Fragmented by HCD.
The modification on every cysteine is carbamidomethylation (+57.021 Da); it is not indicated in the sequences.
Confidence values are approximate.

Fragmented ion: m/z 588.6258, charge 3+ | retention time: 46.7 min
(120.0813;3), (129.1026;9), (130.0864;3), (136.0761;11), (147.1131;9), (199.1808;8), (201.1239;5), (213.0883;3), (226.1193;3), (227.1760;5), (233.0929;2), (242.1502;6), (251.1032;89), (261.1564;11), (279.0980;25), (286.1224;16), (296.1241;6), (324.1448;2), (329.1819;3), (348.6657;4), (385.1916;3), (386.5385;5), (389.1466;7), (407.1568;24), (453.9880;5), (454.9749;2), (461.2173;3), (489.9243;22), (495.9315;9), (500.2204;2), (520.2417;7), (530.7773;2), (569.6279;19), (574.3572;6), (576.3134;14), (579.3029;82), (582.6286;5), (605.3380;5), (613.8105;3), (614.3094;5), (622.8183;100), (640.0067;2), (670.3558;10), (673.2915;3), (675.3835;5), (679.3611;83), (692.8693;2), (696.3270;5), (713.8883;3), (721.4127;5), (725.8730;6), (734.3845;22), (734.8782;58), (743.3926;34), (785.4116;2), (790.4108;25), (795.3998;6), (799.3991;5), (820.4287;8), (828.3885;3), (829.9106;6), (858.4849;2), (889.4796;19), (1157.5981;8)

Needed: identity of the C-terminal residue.
Lysine, symbol K.

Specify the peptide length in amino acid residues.
It contains 15 residues.

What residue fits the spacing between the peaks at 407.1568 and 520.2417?
The interval measures 113.0849 and matches leucine or isoleucine (L/I), residue mass 113.0841.

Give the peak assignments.
120.0813 F immonium, 129.1026 y1-18, 130.0864 y1-17, 136.0761 Y immonium, 147.1131 y1, 199.1808 int LI-28, 201.1239 int LS, 227.1760 int LI, 242.1502 int QL, 251.1032 a2, 261.1564 y2, 279.0980 b2, 329.1819 int QLS, 389.1466 b3-18, 407.1568 b3, 495.9315 y13^3, 520.2417 b4, 530.7773 y9^2, 574.3572 y5, 579.3029 y10^2, 582.6286 precursor-18^3, 613.8105 y11-18^2, 614.3094 y11-17^2, 622.8183 y11^2, 670.3558 y12-18^2, 679.3611 y12^2, 734.3845 y13-18^2, 734.8782 y13-17^2, 743.3926 y13^2, 858.4849 y7, 1157.5981 y10

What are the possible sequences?
- N(deam)YQLSPSDHFSLINK, probability 0.99